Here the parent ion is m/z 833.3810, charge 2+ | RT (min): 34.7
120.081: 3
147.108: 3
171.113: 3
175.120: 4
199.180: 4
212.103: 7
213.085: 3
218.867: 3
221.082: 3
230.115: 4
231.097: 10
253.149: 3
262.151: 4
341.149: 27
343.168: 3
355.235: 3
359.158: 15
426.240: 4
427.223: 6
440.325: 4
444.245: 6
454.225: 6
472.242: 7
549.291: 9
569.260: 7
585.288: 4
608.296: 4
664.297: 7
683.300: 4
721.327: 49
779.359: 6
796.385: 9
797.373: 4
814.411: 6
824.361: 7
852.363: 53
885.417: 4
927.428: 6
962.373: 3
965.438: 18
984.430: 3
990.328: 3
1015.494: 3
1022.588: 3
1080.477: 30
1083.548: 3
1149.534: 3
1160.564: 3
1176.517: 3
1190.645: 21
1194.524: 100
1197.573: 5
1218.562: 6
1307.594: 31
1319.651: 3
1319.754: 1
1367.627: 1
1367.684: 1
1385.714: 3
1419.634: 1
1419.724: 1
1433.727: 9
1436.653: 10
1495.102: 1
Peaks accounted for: 175.12 is y1; 262.15 is y2; 664.30 is y5; 721.33 is y6; 852.36 is y7; 965.44 is y8; 1080.48 is y9; 1194.52 is y10; 1307.59 is y11; 1436.65 is y12; 230.12 is b3; 359.16 is b4; 472.24 is b5; 1176.52 is y10-H2O; 1419.63 is y12-NH3; 212.10 is b3-H2O; 341.15 is b4-H2O; 454.23 is b5-H2O; 569.26 is b6-NH3; 683.30 is b7-H2O; 796.39 is b8-H2O; 797.37 is b8-NH3; 927.43 is b9-H2O; 984.43 is b10-H2O; 444.25 is a5; 824.36 is p-H2O++; 213.09 is int. TE-H2O; 231.10 is int. TE
Ranked matches: {"GATEINDLMGDTWSR": "99%"}
PTMs: none; Elemental formula: C69H108N20O26S; Precursor mass error: +0.6 ppm; Bond coverage: 10 of 14; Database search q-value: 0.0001; Taxon: Actinidia chinensis; Measured neutral mass: 1664.747 Da; Stretches of unproven order: G1-T3, D11-W13

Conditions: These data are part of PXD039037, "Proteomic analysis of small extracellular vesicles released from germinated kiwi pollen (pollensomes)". Biological source: Actinidia chinensis. EVs pelleted by ultracentrifugation (100000 g) from germination medium, lysed in RIPA, S-trap trypsin digestion, RP-HPLC (C18 microflow) on TripleTOF 6600+, data-dependent acquisition (Top 30). Experimental condition: material: extracellular vesicles from pollen; treatment: germinated pollen; medium: germination medium (10% sucrose, boric acid, calcium nitrate). Protease: trypsin. Run on TripleTOF 6600.